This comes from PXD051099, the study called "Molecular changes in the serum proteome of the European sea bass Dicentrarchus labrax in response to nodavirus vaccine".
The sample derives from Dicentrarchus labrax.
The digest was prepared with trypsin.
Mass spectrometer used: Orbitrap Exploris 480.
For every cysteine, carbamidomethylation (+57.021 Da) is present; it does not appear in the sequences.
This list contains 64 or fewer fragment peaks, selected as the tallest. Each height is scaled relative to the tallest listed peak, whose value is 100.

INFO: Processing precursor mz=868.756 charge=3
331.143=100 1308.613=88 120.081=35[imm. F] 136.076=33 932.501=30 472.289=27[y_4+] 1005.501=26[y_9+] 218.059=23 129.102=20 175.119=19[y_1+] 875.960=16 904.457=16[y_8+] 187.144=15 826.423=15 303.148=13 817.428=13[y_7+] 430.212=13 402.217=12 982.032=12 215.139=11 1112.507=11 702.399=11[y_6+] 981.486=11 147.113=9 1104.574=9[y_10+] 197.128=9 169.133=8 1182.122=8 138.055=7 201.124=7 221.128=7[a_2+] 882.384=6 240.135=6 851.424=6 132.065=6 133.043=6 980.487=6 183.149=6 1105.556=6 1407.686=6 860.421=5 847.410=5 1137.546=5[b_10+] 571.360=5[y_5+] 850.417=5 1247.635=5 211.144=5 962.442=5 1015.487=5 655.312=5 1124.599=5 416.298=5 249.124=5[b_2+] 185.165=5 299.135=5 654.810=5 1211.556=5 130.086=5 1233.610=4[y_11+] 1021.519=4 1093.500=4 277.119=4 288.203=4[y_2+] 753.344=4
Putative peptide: FTSTDNKETLSFEVTSDMVPSIR (very high, 99%)
PTMs: none
Molecular formula: C112H178N28O41S
Intensity explained: 23%
Backbone bonds with an ion: 12 of 22
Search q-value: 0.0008
Measured neutral mass: 2603.246 Da
Residues the ladder does not order: F1-T2, S3-L10, S11-F12, P20-S21
Likely co-fragmented peptide: CGLVPVMVEQYDEAK, charge 2, m/z 869.41; its peaks: y_1+ 147.113, b_2+ 218.059, b_3+ 331.143, b_4+ 430.212, y_6+ 753.344, y_7+ 882.384, y_10+ 1211.556, y_11+ 1308.613, y_12+ 1407.686